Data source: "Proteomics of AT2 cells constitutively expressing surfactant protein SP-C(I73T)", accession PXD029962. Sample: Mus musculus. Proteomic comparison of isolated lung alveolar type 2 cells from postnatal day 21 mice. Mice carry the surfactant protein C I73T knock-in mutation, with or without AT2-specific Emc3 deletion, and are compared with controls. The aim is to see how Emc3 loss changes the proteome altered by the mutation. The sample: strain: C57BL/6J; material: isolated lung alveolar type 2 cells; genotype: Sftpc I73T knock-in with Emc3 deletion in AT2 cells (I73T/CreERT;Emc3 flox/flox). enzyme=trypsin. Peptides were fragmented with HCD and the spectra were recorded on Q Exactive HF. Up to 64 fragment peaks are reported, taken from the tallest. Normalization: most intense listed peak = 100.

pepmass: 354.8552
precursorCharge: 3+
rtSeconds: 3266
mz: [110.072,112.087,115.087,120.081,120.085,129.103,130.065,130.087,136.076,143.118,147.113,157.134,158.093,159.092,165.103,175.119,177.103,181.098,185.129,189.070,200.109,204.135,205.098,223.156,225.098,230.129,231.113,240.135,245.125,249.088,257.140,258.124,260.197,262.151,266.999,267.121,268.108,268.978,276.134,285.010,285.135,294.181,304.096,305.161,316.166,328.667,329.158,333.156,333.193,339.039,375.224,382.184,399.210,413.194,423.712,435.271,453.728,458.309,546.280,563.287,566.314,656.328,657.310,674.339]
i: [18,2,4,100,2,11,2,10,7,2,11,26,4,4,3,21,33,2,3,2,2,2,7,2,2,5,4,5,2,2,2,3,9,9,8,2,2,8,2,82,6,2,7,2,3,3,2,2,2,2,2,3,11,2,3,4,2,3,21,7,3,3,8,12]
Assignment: ALGFQFHSR
Estimated confidence: 0.99
PTMs: none
Molecular formula: C49H71N15O12
Calculated mass: 1061.5407 Da
Mass error: +2.9 ppm
Bond coverage: 6 of 8
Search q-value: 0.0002
Protein: Mitochondrial import inner membrane translocase subunit TIM44 (Timm44, O35857)
Residues: 360-368
Neutral mass: 1061.544 Da
Fragment matches: 110.072 -> imm(H), 112.087 -> imm(R-NH3), 120.081 -> imm(F), 157.134 -> a2+, 158.093 -> y1-NH3+, 175.119 -> y1+, 177.103 -> internal GF-CO, 185.129 -> b2+, 200.109 -> y3++, 205.098 -> internal GF, 225.098 -> internal HS, 245.125 -> y2-NH3+, 257.140 -> internal FH-CO, 262.151 -> y2+, 276.134 -> internal FQ, 285.135 -> internal FH, 328.667 -> y5-H2O++, 329.158 -> y5-NH3++, 333.156 -> internal GFQ, 382.184 -> y3-NH3+, 399.210 -> y3+, 413.194 -> internal QFH, 546.280 -> y4+, 656.328 -> y5-H2O+, 657.310 -> y5-NH3+, 674.339 -> y5+